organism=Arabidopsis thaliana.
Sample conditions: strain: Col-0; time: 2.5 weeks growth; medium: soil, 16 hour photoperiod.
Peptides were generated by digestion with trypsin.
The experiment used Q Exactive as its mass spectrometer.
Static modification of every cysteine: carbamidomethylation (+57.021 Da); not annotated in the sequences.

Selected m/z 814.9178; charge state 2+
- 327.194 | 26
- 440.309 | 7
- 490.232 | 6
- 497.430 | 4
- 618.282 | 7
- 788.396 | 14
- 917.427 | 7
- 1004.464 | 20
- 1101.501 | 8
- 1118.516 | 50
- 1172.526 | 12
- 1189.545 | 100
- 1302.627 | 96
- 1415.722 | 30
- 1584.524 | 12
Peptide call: NVIIANSEGIQEADR (firm, 99%)
Mods: none
Mass error: +2.8 ppm
Backbone bonds with an ion: 9 of 14
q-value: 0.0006
Neutral mass: 1627.821 Da
Marked peaks:
- y4, 490.232
- y5 +Q, 618.282
- y7 +GI, 788.396
- y8 +E, 917.427
- y9 +S, 1004.464
- y10 +N, 1118.516
- y11 +A, 1189.545
- y12 +I, 1302.627
- y13 +I, 1415.722
- y10-NH3, 1101.501
- y11-NH3, 1172.526